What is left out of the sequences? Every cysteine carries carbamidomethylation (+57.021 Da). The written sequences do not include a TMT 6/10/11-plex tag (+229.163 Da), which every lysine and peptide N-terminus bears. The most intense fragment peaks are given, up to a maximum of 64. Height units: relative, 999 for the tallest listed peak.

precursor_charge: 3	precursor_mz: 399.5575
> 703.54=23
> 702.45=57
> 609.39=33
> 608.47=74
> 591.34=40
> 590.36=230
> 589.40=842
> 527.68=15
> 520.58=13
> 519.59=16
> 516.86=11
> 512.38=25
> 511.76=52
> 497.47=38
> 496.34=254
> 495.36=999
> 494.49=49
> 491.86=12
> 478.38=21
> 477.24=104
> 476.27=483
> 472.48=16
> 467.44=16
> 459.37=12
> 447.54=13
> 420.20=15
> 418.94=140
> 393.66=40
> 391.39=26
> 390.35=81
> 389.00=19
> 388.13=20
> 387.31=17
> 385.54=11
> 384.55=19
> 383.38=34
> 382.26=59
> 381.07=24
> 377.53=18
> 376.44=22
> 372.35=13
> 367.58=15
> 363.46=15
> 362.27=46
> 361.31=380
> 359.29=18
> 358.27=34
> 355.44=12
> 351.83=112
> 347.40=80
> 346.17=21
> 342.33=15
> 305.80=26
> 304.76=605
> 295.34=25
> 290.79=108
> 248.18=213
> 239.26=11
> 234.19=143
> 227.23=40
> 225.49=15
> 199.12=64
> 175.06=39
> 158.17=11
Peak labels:
  361.31 y3+ +GER
  476.27 y4+ +D
  589.40 y5+ +I
  295.34 y5++
  702.45 y6+ +I
  351.83 y6++
  358.27 b1+ +Q
  495.36 b2+ +H
  248.18 b2++
  608.47 b3+ +I
  304.76 b3++
  418.94 b5++ +ID
  511.76 b7++ +GE
  362.27 y3+ 13C
  477.24 y4+ 13C
  496.34 b2+ 13C
  590.36 y5+ 13C
  609.39 b3+ 13C
Candidate peptides:
1) QHIIDGER	99%
Modified residues: only the fixed ones
Chemical formula: C48[13C]4H86N15[15N]O16
Calculated mass: 1195.6512 Da
Error: -0.5 ppm
Intensity explained: 77%
Bonds covered: 6 of 7
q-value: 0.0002
Precursor neutral mass: 1195.651 Da
Order not shown by the fragments: G6-E7

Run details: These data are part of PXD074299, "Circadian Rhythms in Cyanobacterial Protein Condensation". Derived from Synechococcus elongatus PCC 7942 = FACHB-805. The digesting enzyme was trypsin. Which instrument and fragmentation? Orbitrap Fusion Lumos and CID. Expect fragment mass errors of up to 0.5 m/z.